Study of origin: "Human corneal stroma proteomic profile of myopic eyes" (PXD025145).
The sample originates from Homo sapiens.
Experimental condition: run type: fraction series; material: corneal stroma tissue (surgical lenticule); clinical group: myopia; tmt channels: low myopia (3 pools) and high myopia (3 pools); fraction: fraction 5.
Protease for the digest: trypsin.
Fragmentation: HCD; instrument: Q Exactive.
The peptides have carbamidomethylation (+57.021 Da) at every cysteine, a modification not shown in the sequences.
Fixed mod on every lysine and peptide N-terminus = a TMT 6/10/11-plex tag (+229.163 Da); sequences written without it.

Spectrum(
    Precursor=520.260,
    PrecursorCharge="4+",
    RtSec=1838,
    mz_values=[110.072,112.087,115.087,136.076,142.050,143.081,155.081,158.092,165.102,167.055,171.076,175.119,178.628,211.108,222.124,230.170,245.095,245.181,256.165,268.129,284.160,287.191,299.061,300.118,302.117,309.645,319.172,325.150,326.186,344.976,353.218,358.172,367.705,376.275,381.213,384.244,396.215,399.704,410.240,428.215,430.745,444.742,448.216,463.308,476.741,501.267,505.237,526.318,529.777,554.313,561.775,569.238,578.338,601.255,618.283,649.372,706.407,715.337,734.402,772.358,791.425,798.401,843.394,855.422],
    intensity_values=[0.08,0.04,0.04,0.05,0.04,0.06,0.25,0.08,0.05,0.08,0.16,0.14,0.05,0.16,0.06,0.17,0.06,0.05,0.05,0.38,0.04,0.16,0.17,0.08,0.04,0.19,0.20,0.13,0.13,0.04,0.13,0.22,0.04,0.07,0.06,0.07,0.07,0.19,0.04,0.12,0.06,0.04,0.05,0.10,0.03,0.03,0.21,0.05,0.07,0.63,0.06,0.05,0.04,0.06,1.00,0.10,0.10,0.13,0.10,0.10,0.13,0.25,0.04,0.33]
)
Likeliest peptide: GPP[Oxidation]GPM[Oxidation]GPP[Oxidation]GLAGPP[Oxidation]GESGR
Confidence: 0.65
Close rivals: GPP[Oxidation]GP[Oxidation]MGPP[Oxidation]GLAGPP[Oxidation]GESGR, 0.05
The site of the modification is ambiguous.
Annotation for the first candidate: y1 +R (175.12), y3 +SG (319.17), y4 +E (448.22), y5 +G (505.24), y6 +P[Oxidation] (618.28), y6^2+ (309.65), y7 +P (715.34), y7^2+ (358.17), y8 +G (772.36), y9 +A (843.39), b1 +G (287.19), b2 +P (384.24), b4 +P[Oxidation]G (554.31), b6 +PM[Oxidation] (798.40), b7 +G (855.42), y1-NH3 (158.09), y6-NH3 (601.26), b6-CH4SO (734.40), b7-CH4SO (791.43), a4 (526.32), internal-P[Oxidation]G-CO (143.08), internal-GP (155.08), internal-P[Oxidation]G (171.08), internal-PP[Oxidation] (211.11), internal-PM[Oxidation] (245.10), internal-PP[Oxidation]G (268.13), internal-P[Oxidation]GL (284.16), internal-P[Oxidation]GE (300.12), internal-GPM[Oxidation] (302.12), internal-GPP[Oxidation]G (325.15), internal-PP[Oxidation]GL (381.21), internal-PP[Oxidation]GPM[Oxidation]G (569.24), Imm-R-NH3 (112.09), cleaved tag (230.17)